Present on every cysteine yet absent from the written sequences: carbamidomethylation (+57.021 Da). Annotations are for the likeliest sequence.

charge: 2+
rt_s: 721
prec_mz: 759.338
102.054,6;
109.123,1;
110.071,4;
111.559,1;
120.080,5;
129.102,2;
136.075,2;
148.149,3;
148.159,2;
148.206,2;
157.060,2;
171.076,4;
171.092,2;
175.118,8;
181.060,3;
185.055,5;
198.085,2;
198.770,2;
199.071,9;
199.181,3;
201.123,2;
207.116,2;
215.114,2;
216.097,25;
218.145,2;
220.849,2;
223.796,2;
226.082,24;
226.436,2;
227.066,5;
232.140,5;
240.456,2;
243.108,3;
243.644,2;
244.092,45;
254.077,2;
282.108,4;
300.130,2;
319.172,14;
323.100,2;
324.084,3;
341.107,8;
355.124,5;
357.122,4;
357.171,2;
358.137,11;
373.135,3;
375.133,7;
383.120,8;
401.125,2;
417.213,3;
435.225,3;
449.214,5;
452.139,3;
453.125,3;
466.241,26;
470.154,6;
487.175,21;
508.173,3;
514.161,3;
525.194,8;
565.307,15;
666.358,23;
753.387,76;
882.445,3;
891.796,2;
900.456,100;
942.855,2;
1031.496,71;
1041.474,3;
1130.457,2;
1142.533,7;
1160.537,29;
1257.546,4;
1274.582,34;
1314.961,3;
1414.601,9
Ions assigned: 175.118: y1; 232.140: y2; 319.172: y3; 466.241: y4; 565.307: y5; 666.358: y6; 753.387: y7; 900.456: y8; 1031.496: y9; 1160.537: y10; 1274.582: y11; 244.092: b2; 358.137: b3; 487.175: b4; 215.114: y2-NH3; 449.214: y4-NH3; 882.445: y8-H2O; 1142.533: y10-H2O; 1257.546: y11-NH3; 226.082: b2-H2O; 227.066: b2-NH3; 341.107: b3-NH3; 470.154: b4-NH3; 216.097: a2; 201.123: internal-TV; 355.124: internal-ENE-H2O; 357.122: internal-NEM-H2O; 373.135: internal-ENE; 375.133: internal-NEM; 435.225: internal-FSTV; 102.054: imm E; 120.080: imm F
Plausible peptides:
#1 NENEMFSTVFSGR (confidence 99%)
Mods: none | Theoretical neutral mass: 1516.6616 Da | Explained intensity: 82% | Cleavages seen: 11 of 12 | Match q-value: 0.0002 | Residues the ladder does not order: N1-E2

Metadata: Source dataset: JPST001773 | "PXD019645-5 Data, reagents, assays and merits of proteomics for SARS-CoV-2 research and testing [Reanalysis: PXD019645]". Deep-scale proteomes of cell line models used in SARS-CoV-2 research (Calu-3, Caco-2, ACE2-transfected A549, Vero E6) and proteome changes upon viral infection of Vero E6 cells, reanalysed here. Protease used: trypsin. The peptides were measured on Orbitrap Fusion Lumos.